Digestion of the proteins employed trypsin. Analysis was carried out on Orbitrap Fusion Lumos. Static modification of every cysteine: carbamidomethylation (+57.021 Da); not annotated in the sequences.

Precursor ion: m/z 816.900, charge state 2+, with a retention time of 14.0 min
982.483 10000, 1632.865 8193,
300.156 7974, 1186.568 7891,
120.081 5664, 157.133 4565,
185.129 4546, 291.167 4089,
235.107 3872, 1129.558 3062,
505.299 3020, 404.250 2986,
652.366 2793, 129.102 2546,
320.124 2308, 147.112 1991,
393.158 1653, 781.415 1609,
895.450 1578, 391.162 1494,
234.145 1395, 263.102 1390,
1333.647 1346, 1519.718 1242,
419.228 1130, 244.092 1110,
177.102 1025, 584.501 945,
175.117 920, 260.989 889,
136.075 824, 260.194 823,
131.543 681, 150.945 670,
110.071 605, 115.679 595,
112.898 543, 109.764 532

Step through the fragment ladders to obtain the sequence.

The precursor m/z of 816.900 at charge 2+ translates to a neutral mass of 1631.785 Da.

Start at 19.018 (water plus a proton) and follow the y series from the C-terminus:
y1 147.112: +128.094 = K
y2 234.145: +87.033 = S
y3 291.167: +57.022 = G
y4 404.250: +113.083 = L/I
y5 505.299: +101.049 = T
y6 652.366: +147.067 = F
y7 781.415: +129.049 = E
y8 895.450: +114.035 = N
y9 982.483: +87.033 = S
y10 1129.558: +147.075 = F
y11 1186.568: +57.010 = G
y12 1333.647: +147.079 = F
y(n) 1519.718: +186.071 = a gap (could be W, or A + D, or E + G, in either order)
Delta (MH+ - last y): 113.07 = L/I

With a proton (1.007) as the starting point, the b ladder from the N-terminus reads:
b2 185.129: +184.122 = a gap (could be A + L/I, in either order)
b3 300.156: +115.027 = D

From b 185.129, y 1519.718 and the neutral mass: 71.05 = A

The matched peptide is IADFGFSNEFTLGSK, calculated mass 1631.783 Da. The steps do not tell L from I, so the letters chosen there are not shown by the ladders.

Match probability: 0.99
Identified fragments:
mz,ion
120.081,imm(F)
129.102,y1-H2O
147.112,y1
157.133,a2
185.129,b2
234.145,y2
235.107,int. FS
244.092,int. NE
263.102,int. DF
291.167,y3
300.156,b3
320.124,int. DFG
391.162,int. NEF
404.250,y4
419.228,int. FTLG
505.299,y5
652.366,y6
781.415,y7
895.450,y8
982.483,y9
1129.558,y10
1186.568,y11
1333.647,y12
1519.718,y14